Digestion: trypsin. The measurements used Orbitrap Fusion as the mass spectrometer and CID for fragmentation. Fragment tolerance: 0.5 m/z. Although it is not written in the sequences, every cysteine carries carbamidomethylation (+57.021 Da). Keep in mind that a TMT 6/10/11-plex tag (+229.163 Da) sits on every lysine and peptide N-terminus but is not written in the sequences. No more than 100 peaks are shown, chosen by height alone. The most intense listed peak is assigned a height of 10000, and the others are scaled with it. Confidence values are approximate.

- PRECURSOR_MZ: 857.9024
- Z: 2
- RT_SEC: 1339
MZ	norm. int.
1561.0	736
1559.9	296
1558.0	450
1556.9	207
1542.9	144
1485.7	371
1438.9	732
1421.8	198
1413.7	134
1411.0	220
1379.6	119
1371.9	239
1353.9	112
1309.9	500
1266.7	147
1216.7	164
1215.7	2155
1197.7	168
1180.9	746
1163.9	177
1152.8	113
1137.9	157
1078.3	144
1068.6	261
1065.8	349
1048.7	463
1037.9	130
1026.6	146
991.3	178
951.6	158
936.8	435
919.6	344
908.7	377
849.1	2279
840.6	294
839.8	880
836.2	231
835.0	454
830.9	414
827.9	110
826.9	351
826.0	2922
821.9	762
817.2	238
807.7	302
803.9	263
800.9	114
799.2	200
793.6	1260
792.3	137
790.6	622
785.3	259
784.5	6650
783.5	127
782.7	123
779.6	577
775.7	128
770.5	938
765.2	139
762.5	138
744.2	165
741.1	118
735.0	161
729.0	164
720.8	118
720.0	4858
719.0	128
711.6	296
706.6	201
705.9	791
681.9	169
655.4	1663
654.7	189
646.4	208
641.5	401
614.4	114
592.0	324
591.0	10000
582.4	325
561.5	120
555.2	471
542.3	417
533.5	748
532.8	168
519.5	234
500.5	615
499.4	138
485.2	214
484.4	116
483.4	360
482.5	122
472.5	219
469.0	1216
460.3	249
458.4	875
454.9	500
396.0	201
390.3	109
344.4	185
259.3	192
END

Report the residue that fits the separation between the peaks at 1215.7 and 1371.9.
The residue matching the gap of 156.2 is arginine (R), residue mass 156.1.

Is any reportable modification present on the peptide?
Modifications to report: none.

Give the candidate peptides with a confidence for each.
NRPPLEEDEEEE, secure, 99%

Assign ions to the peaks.
469.0 (b6(2+)), 472.5 (a2), 483.4 (b2-NH3), 484.4 (b2-NH3 iso1), 500.5 (b2), 591.0 (b8(2+)), 655.4 (b9(2+)), 720.0 (b10(2+)), 784.5 (b11(2+)), 790.6 (b5-NH3), 807.7 (b5), 849.1 (precursor-H2O(2+)), 936.8 (b6), 1048.7 (b7-NH3), 1065.8 (b7), 1180.9 (b8), 1215.7 (y10), 1216.7 (y10 iso1), 1309.9 (b9), 1371.9 (y11), 1411.0 (a10), 1438.9 (b10)

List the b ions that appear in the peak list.
b2, b5, b6, b7, b8, b9, b10 and b11.

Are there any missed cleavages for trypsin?
Zero.

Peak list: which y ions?
y10 and y11.

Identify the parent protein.
Integrin alpha-IIb (Itga2b, Q9QUM0), residues 1022 to 1033.